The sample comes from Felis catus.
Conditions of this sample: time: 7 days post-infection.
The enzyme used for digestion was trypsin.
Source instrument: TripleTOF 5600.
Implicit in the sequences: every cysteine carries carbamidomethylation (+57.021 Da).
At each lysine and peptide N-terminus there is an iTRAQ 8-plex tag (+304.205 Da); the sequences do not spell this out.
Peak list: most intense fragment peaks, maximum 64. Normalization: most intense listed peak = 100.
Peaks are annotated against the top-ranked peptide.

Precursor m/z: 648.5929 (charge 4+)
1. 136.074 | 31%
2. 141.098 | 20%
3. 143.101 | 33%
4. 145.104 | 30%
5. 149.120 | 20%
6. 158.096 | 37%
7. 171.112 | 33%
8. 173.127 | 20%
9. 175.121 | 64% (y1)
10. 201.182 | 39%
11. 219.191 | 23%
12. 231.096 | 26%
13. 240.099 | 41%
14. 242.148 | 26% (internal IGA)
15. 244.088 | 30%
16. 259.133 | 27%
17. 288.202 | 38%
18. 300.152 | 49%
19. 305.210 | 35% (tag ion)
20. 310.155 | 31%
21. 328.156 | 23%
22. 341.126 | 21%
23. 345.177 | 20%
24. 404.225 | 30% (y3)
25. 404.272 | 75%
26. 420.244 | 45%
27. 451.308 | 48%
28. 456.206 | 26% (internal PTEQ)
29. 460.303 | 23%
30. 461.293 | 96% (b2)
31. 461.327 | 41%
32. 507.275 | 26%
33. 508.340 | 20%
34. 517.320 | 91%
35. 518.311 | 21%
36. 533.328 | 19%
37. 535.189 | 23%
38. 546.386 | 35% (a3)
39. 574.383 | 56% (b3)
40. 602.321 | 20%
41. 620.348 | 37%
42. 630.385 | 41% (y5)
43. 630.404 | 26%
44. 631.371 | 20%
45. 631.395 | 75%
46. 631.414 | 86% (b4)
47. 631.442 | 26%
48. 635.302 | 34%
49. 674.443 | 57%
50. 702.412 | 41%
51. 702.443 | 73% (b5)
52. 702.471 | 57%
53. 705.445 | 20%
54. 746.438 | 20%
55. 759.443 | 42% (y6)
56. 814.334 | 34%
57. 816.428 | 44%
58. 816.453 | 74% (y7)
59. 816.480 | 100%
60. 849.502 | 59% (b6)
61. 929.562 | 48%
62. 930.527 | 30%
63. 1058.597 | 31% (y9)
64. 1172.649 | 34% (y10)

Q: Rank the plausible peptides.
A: VGIGAFPTEQDNEIGELLQTR
Confidence in the match: almost certain

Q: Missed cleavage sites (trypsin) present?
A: Zero.

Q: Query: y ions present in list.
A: y1, y3, y5, y6, y7, y9 and y10.

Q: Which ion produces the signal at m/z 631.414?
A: The signal at m/z 631.414 corresponds to b4, namely the first 4 residues (VGIG), charge 1+.

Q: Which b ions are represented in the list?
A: b2, b3, b4, b5 and b6.